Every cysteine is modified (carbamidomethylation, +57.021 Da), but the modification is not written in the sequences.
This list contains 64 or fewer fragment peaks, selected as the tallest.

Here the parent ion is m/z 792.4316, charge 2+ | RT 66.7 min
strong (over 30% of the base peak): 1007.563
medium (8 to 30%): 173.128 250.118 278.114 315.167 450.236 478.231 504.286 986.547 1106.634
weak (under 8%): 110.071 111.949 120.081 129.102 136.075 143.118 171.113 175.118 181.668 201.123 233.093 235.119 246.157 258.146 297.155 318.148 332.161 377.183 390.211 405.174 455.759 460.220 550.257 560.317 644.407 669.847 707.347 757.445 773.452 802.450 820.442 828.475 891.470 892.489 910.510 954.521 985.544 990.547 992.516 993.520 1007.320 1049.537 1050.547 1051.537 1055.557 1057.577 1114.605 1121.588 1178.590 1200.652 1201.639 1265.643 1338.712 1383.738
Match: TVNYVPHESVVLAR - 99%
Theoretical neutral mass: 1582.8467 Da
Explained intensity: 64%
Cleavages seen: 9 of 13
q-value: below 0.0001
Ions assigned: {"175.118": "y(1)", "246.157": "y(2)", "644.407": "y(6)", "773.452": "y(7)", "910.510": "y(8)", "455.759": "y(8)++", "1007.563": "y(9)", "504.286": "y(9)++", "1106.634": "y(10)", "1383.738": "y(12)", "201.123": "b(2)", "315.167": "b(3)", "478.231": "b(4)", "1338.712": "b(12)", "297.155": "b(3)-H2O", "460.220": "b(4)-H2O", "173.128": "a(2)", "450.236": "a(4)", "235.119": "internal PH", "250.118": "internal NY-CO", "278.114": "internal NY", "377.183": "internal VNY", "110.071": "immonium H", "136.075": "immonium Y"}
Further peaks fit a co-eluting peptide: GIM(+15.99)SGAGTALM(+15.99)GIGSAR [z=2] - b(2) 171.113, b(3) 318.148, y(4) 390.211, y(6) 560.317, y(7) 707.347, y(9) 891.470, y(10) 992.516, y(11) 1049.537

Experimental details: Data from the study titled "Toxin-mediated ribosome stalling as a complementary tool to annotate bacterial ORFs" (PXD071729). This sample is of Mycobacterium tuberculosis H37Rv origin. Digestion enzyme: trypsin. Instrument for these spectra: Orbitrap Eclipse.